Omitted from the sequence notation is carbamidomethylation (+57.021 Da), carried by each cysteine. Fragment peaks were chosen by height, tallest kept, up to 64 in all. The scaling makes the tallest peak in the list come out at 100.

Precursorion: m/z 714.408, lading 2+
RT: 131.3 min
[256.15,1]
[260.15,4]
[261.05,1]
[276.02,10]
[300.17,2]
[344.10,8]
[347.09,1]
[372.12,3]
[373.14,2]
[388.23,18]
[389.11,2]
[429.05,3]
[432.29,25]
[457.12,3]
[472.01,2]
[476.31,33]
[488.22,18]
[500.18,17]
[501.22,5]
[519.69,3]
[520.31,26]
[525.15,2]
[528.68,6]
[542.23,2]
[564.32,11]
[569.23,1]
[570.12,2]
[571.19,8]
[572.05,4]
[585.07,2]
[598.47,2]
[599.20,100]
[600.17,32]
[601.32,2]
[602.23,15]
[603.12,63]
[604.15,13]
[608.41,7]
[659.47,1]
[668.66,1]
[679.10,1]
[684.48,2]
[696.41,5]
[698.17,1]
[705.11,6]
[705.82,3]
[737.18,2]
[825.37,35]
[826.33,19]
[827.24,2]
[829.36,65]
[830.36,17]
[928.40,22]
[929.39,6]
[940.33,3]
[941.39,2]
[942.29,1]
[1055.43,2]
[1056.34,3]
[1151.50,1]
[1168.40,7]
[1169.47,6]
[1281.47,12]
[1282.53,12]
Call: (pyro)-QIFQVLLDDILK, 99%
Theoretical neutral mass: 1426.8072 Da | Bond coverage: 9 of 11 | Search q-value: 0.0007 | Source protein: Uncharacterized protein (PIBRA_LOCUS4234, A0A9P0T8T5) | Neutral mass: 1426.801 Da
Labelled peaks: [(260.15, "y(2)"), (373.14, "y(3)"), (488.22, "y(4)"), (603.12, "y(5)"), (829.36, "y(7)"), (928.40, "y(8)"), (528.68, "y(9)^2"), (602.23, "y(10)^2"), (372.12, "b(3)"), (500.18, "b(4)"), (599.20, "b(5)"), (825.37, "b(7)"), (940.33, "b(8)"), (1055.43, "b(9)"), (1168.40, "b(10)"), (1281.47, "b(11)"), (519.69, "y(9)-H2O^2"), (1151.50, "b(10)-NH3"), (344.10, "a(3)"), (472.01, "a(4)"), (571.19, "a(5)"), (501.22, "b(4)+i"), (600.17, "b(5)+i"), (604.15, "y(5)+i"), (826.33, "b(7)+i"), (830.36, "y(7)+i"), (929.39, "y(8)+i"), (941.39, "b(8)+i"), (1169.47, "b(10)+i"), (1282.53, "b(11)+i")]

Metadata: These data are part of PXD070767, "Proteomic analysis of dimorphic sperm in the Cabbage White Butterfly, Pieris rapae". Organism(s): Pieris rapae rapae. Sperm from ejaculatory duct separated by panning in PBS with protease inhibitor, pelleted; tryptic peptides on 50 cm PepMap C18, 240 min gradient, Orbitrap Fusion Lumos DDA positive mode, CID MS2; label-free quantification in Proteome Discoverer 2.4. Conditions of this sample: health: wild-caught adult male. The enzyme used for digestion was trypsin. Acquired on Orbitrap Fusion Lumos with CID. Fragment m/z values are accurate only to about 0.5.